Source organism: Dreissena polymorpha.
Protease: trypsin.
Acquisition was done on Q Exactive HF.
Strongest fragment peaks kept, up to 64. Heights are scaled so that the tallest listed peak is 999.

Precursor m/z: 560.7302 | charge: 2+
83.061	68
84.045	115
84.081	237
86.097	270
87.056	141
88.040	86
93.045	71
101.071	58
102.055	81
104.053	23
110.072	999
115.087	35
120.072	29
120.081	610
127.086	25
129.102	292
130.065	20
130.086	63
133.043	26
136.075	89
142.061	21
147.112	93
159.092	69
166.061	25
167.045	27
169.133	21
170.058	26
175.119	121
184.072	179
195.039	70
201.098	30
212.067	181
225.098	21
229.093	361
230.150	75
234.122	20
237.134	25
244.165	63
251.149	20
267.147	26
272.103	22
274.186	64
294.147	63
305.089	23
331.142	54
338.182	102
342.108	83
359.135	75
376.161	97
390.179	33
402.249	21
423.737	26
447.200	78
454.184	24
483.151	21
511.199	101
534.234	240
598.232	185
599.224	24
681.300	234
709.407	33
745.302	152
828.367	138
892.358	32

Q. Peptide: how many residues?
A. 9 amino acid residues.

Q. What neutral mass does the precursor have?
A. 1119.446 Da, where the mass equals 2 times (m/z − 1.00728).

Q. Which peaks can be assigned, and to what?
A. imm K-17 (84.081), a1 (87.056), imm M (104.053), imm F (120.081), y1-18 (129.102), y1-17 (130.086), imm C(cam) (133.043), y1 (147.112), a2 (201.098), b2-17 (212.067), b2 (229.093), y2-64 (230.150), y2 (294.147), internal SGC[+57.0215] (305.089), b3-17 (359.135), b3 (376.161), y3-64 (390.179), y4-64 (447.200), y4 (511.199), y5-64 (534.234), y5 (598.232), y6-64 (681.300), y6 (745.302), y7-64 (828.367)

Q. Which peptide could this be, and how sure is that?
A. NNFFSGC[+57.0215]M[+15.9949]K
Confidence in the match: 0.99

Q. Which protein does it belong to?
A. Uncharacterized protein (DPMN_026950, A0A9D4RET4), residues 34 to 42.

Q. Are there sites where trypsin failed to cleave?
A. No, none.

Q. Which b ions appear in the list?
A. b2 and b3.

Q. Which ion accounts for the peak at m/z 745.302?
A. Peak at m/z 745.302, assigned y6: the last 6 residues (FSGCMK), charge 1+.